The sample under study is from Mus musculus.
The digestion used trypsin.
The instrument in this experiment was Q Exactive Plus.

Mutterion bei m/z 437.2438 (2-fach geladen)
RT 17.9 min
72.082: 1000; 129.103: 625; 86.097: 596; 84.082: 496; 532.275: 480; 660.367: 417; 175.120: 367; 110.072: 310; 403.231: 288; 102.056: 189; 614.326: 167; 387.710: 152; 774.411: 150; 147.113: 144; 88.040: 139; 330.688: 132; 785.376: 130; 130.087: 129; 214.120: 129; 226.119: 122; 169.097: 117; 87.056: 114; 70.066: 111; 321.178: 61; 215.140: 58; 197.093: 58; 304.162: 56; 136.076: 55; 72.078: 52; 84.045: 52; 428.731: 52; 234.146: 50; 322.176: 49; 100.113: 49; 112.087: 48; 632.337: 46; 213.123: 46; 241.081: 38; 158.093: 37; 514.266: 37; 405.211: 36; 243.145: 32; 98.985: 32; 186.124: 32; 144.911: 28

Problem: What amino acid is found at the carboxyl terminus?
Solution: The residue is arginine (R).

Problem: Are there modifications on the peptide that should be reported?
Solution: No reportable modification.

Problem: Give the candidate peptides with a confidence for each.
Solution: VNKEVER
Conf.: confident

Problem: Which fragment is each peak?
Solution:
72.08: immonium V
84.05: immonium E-H2O
84.08: immonium K-NH3
87.06: immonium N
102.06: immonium E
112.09: immonium R-NH3
158.09: y1-NH3
175.12: y1
186.12: a2
197.09: b2-NH3
214.12: b2
243.15: int(NK)
304.16: y2
322.18: y5-NH3(2+)
330.69: y5(2+)
387.71: y6(2+)
403.23: y3
428.73: parent-NH3(2+)
514.27: y4-H2O
532.28: y4
660.37: y5
774.41: y6

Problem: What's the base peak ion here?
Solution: At m/z 72.082 the ion is immonium V, which denotes the immonium ion of valine.